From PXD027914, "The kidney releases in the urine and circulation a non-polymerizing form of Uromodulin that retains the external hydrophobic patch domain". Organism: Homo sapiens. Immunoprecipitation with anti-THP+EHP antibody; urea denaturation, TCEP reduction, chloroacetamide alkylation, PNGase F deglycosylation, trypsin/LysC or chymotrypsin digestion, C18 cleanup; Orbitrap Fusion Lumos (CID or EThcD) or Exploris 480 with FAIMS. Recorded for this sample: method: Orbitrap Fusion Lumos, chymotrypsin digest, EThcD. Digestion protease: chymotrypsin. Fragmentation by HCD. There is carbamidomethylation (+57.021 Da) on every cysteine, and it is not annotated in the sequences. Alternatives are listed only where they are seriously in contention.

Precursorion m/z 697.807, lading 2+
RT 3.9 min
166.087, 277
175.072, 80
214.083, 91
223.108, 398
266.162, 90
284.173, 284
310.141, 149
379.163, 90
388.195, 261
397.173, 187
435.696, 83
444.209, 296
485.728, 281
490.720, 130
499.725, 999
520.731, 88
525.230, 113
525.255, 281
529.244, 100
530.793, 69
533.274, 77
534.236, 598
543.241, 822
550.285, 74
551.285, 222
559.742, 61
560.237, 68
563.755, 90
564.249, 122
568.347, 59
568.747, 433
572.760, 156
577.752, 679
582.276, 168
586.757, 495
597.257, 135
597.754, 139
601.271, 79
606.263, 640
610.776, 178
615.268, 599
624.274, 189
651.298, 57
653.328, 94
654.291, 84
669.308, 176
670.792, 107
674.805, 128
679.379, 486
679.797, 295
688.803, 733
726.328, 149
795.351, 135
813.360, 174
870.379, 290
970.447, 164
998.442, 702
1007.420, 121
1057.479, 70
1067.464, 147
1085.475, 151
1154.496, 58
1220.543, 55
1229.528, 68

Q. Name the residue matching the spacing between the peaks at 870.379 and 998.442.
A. The gap comes to 128.063. The residue that fits is glutamine (Q), residue mass 128.059.

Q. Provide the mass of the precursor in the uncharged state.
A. Take the m/z, subtract 1.00728, multiply what remains by 2, and you get 1393.599 Da.

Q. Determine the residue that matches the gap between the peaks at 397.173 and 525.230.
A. The interval measures 128.057 and matches glutamine (Q), residue mass 128.059.

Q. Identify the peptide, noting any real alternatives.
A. SSGRHGSGSGQSSGF 99%

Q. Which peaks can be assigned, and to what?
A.
166.087: y1
175.072: b2
214.083: b3-H2O
223.108: y2
310.141: y3
379.163: y4-H2O
388.195: b4
397.173: y4
435.696: b10++
490.720: b11-H2O++
499.725: b11++
525.230: y5
525.255: b5
534.236: b12-H2O++
543.241: b12++
577.752: b13-H2O++
582.276: b6
586.757: b13++
606.263: b14-H2O++
610.776: y13++
615.268: b14++
651.298: b7-H2O
654.291: y14++
669.308: b7
688.803: parent-H2O++
726.328: b8
795.351: b9-H2O
813.360: b9
870.379: b10
970.447: a11
998.442: b11
1007.420: y11
1057.479: a12
1067.464: b12-H2O
1085.475: b12
1154.496: b13-H2O
1220.543: y13
1229.528: b14

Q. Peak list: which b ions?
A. b2, b4, b5, b6, b7, b8, b9, b10, b11, b12, b13 and b14.

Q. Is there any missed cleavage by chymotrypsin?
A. Zero missed sites.